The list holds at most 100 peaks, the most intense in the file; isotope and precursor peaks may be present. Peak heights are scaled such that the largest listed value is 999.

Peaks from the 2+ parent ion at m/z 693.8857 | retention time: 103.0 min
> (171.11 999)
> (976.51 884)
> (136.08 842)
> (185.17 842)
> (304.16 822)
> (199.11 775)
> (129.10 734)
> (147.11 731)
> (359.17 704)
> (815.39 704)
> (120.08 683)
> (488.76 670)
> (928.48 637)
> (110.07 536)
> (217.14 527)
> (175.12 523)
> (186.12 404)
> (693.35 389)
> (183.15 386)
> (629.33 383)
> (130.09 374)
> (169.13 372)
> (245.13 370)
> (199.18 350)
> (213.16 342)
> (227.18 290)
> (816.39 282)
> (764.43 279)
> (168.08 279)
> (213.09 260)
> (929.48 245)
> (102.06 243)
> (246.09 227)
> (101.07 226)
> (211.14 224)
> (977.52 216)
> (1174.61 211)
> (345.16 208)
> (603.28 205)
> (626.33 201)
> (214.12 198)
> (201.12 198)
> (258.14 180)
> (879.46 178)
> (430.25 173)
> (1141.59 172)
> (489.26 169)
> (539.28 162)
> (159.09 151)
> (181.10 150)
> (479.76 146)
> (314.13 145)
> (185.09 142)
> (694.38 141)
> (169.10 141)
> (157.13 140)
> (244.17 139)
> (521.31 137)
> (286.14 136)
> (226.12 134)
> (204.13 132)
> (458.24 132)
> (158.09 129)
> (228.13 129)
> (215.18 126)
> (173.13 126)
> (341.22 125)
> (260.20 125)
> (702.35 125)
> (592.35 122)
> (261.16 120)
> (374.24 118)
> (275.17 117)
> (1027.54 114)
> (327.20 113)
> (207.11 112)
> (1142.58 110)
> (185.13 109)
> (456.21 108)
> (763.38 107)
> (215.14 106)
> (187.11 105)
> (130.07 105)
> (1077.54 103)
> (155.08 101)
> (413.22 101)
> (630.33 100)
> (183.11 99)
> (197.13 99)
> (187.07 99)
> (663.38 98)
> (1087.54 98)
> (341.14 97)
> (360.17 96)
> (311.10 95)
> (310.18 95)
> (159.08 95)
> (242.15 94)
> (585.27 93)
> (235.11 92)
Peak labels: immonium Q (101.07) | immonium F (120.08) | y1-H2O (129.10) | y1-NH3 (130.09) | y1 (147.11) | a2 (185.17) | b2 (213.16) | y2-NH3 (258.14) | y2 (275.17) | int TPD (314.13) | y3 (374.24) | int PDTAA (456.21) | y9-H2O^2 (479.76) | y9^2 (488.76) | y9^2 iso1 (489.26) | y4 (521.31) | y10^2 (539.28) | y5 (592.35) | int PDTAAF (603.28) | y6 (663.38) | y7 (764.43) | y8 (879.46) | y9 (976.51) | y9 iso1 (977.52) | y11 (1174.61)
Top hit: VLPTPDTAAFVQK
Match confidence: 99%
Modifications: none | Molecular formula: C64H103N15O19 | Monoisotopic mass: 1385.7555 Da | Precursor mass error: +1.0 ppm | Share of listed intensity explained: 31% | Protein: ER membrane protein complex subunit 10 (CELE_Y43F8C.7, Q9XWP1) | Location: 173-185 | Residues whose order the peaks leave open: V1-L2

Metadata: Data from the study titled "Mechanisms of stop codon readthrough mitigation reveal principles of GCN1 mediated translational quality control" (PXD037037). The study's record names Caenorhabditis elegans and Homo sapiens. The proteins underwent trypsin digestion. Acquired on Q Exactive HF with HCD.